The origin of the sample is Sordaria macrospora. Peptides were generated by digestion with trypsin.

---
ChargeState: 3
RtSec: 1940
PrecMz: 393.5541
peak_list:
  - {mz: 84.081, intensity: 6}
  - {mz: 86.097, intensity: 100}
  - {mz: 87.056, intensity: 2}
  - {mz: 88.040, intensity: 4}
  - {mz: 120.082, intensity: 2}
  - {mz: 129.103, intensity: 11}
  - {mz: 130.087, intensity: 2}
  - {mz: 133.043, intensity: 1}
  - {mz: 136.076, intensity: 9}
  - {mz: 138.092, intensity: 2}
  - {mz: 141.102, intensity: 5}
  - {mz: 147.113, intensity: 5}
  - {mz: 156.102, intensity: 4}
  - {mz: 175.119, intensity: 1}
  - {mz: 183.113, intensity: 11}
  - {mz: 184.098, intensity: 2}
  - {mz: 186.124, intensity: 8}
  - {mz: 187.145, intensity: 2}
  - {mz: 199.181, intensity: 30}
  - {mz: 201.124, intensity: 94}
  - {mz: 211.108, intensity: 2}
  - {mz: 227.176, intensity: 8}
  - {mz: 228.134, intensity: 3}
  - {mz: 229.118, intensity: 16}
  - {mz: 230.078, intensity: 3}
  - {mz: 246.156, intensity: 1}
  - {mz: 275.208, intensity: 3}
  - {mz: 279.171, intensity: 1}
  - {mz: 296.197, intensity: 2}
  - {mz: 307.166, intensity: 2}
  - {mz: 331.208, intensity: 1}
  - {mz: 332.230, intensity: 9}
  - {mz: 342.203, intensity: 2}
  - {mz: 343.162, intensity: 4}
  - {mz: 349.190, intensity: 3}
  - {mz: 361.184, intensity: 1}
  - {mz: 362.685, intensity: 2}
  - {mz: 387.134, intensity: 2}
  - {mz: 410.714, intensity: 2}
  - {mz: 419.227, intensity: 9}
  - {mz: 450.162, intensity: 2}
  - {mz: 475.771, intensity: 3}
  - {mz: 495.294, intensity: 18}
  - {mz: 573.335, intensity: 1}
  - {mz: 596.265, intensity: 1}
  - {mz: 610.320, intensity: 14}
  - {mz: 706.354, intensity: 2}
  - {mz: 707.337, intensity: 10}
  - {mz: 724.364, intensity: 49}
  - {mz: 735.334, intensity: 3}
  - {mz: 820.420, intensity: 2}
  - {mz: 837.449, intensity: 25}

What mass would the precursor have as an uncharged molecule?
With 1.00728 as the proton mass, (m/z − 1.00728) × 3 = 1177.640 Da.

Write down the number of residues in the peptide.
Its length is 10 residues.

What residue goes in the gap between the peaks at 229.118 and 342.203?
A gap of 113.085 fits leucine or isoleucine (L/I), residue mass 113.084.

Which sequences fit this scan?
1. DLILNDYGKK [secure]

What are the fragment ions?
[(84.081, "imm. K-17"), (86.097, "imm. L/I"), (87.056, "imm. N"), (88.040, "a1"), (129.103, "y1-18"), (130.087, "y1-17"), (136.076, "imm. Y"), (147.113, "y1"), (186.124, "int GK"), (199.181, "int LI-28"), (201.124, "a2"), (211.108, "b2-18"), (227.176, "int LI"), (228.134, "int LN"), (229.118, "b2"), (230.078, "int ND"), (275.208, "y2"), (332.230, "y3"), (342.203, "b3"), (343.162, "int LND"), (349.190, "int YGK"), (362.685, "y6^2"), (410.714, "y7-17^2"), (419.227, "y7^2"), (450.162, "int NDYG"), (475.771, "y8^2"), (495.294, "y4"), (610.320, "y5"), (706.354, "y6-18"), (707.337, "y6-17"), (724.364, "y6"), (820.420, "y7-17"), (837.449, "y7")]

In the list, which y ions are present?
y1, y2, y3, y4, y5, y6, y7 and y8.

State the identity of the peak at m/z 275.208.
The peak at m/z 275.208 is assigned to y2, which represents the last 2 residues (KK), charge 1+.

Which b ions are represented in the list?
b2 and b3.

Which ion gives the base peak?
m/z 86.097, ion imm. L/I, the immonium ion of leucine or isoleucine.